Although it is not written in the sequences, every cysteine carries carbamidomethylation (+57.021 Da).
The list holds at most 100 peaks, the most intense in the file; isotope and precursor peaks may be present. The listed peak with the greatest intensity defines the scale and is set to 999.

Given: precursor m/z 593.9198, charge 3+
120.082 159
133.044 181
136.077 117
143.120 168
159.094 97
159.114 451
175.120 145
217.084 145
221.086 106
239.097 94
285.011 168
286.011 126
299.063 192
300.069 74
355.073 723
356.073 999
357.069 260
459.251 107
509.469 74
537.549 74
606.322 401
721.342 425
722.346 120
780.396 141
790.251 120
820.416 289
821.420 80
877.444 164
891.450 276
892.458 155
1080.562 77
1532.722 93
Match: CNNDNGDVAVDFFHR, high
PTMs: only the fixed ones
Chemical formula: C74H106N24O26S
Cleavages seen: 7 of 14
Precursor neutral mass: 1778.738 Da
Stretches of unproven order: C1-D7, F13-H14
Annotated peaks: 175.120 (y1) | 459.251 (y3) | 606.322 (y4) | 721.342 (y5) | 820.416 (y6) | 891.450 (y7) | 790.251 (b7) | 133.044 (a1) | 120.082 (immonium F) | 722.346 (y5 iso1) | 821.420 (y6 iso1) | 892.458 (y7 iso1)

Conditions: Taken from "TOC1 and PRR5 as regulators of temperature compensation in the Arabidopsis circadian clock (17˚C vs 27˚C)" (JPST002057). Organism of origin: Arabidopsis thaliana. The enzyme used for digestion was trypsin. Acquisition details: instrument Orbitrap Exploris 480, fragmentation HCD.